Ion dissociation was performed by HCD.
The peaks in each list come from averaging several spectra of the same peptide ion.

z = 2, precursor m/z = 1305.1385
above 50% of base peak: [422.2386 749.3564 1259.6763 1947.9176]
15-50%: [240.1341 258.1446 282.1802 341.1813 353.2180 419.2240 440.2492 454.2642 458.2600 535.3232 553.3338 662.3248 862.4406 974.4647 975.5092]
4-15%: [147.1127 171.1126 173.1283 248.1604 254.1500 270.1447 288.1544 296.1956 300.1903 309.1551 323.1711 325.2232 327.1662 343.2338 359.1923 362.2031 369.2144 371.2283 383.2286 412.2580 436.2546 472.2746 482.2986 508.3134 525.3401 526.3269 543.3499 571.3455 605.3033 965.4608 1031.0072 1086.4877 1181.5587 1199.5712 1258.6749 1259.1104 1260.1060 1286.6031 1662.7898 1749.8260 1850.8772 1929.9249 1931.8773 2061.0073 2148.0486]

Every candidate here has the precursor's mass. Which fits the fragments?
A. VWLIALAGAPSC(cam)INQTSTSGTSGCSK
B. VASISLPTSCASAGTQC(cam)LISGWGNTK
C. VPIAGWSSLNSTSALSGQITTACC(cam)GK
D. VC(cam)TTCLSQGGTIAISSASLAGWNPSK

Answer: B

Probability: 99%
Matched peaks: 147.1127: y1, 171.1126: b2, 240.1341: b3-18, 248.1604: y2, 258.1446: b3, 270.1447: internal-SIS-18, 288.1544: internal-SIS, 343.2338: a4, 353.2180: b4-18, 359.1923: internal-ASIS, 362.2031: y3, 371.2283: b4, 419.2240: y4, 440.2492: b5-18, 458.2600: b5, 543.3499: a6, 553.3338: b6-18, 571.3455: b6, 605.3033: y5, 662.3248: y6, 749.3564: y7, 862.4406: y8, 1929.9249: b20-18